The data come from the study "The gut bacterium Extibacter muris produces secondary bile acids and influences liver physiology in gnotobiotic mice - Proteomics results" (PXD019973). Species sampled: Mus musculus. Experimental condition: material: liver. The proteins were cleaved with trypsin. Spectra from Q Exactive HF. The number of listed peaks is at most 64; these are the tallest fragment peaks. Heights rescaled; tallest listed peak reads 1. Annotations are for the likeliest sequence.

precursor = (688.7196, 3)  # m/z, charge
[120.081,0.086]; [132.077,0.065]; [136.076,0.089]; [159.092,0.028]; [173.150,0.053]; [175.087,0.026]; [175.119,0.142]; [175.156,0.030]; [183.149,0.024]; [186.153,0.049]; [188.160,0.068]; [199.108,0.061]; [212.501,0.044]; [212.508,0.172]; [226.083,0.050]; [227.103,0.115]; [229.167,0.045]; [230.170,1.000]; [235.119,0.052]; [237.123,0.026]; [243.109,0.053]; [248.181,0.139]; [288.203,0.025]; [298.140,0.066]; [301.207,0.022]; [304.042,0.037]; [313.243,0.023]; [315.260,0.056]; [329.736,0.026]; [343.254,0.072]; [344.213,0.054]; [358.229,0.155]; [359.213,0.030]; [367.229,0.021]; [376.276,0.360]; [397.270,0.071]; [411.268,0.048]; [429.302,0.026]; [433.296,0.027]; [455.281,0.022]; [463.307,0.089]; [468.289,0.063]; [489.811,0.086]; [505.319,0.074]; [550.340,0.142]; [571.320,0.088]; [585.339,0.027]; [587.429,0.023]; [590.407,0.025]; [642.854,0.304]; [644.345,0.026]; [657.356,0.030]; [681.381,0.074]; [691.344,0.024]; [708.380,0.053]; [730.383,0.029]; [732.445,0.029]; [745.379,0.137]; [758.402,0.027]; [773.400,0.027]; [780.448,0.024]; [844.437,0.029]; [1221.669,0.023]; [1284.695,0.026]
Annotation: 136.076 = Y immonium, 230.170 = cleaved tag, 329.736 = b2^2+, 376.276 = y1, 411.268 = b3^2+, 463.307 = y2, 468.289 = b5^2+, 550.340 = y3, 585.339 = b7^2+, 587.429 = b1, 642.854 = b8^2+, 681.381 = y4, 780.448 = y5, 1284.695 = b8
Rank 1: [TMT6plex]-K[TMT6plex]AYGGAYDVMSSK[TMT6plex]
Confidence: 99%
PTMs: a TMT 6/10/11-plex tag on the N-terminus, a TMT 6/10/11-plex tag on K1 and a TMT 6/10/11-plex tag on K13
Intensity explained: 46%
Cleavages seen: 10 of 12
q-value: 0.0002
Species: Mus musculus
Precursor neutral mass: 2063.137 Da